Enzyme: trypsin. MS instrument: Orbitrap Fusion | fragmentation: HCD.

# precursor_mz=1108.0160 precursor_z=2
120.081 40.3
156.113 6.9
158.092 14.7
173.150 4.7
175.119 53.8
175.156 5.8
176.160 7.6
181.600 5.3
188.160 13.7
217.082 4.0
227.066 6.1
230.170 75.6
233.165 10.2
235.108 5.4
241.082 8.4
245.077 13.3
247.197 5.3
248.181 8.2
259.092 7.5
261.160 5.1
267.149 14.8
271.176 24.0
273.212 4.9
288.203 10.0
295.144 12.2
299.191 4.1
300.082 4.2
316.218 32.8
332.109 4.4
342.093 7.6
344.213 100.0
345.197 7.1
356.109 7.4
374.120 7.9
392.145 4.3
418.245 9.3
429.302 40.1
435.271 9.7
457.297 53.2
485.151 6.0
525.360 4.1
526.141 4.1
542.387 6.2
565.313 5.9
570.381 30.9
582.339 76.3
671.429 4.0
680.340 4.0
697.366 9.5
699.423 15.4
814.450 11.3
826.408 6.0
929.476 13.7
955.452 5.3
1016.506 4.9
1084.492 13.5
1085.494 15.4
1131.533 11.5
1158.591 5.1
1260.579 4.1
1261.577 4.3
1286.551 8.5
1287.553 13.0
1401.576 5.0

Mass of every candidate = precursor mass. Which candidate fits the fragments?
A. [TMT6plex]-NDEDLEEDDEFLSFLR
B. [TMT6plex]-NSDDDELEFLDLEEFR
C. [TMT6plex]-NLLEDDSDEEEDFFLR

Candidate C, [TMT6plex]-NLLEDDSDEEEDFFLR.

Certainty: 0.99
Matched peaks:
ion	m/z
immonium F	120.08
y1-NH3	158.09
y1	175.12
internal ED-CO	217.08
internal ED-H2O	227.07
tag ion	230.17
internal FL-CO	233.17
internal EE-H2O	241.08
internal ED	245.08
internal EE	259.09
internal FL	261.16
internal FF-CO	267.15
y2-NH3	271.18
y2	288.20
internal FF	295.14
a1	316.22
internal SDE	332.11
b1	344.21
internal DEE-H2O	356.11
internal DEE	374.12
internal EDF	392.15
y3-NH3	418.25
a2	429.30
y3	435.27
b2	457.30
a3	542.39
y4-NH3	565.31
b3	570.38
y4	582.34
a4	671.43
y5-NH3	680.34
y5	697.37
b4	699.42
b5	814.45
y6	826.41
b6	929.48
y7	955.45
b7	1016.51
y8	1084.49
y8 isotope	1085.49
b8	1131.53
b9	1260.58
b9 isotope	1261.58
y10	1286.55
y10 isotope	1287.55
y11	1401.58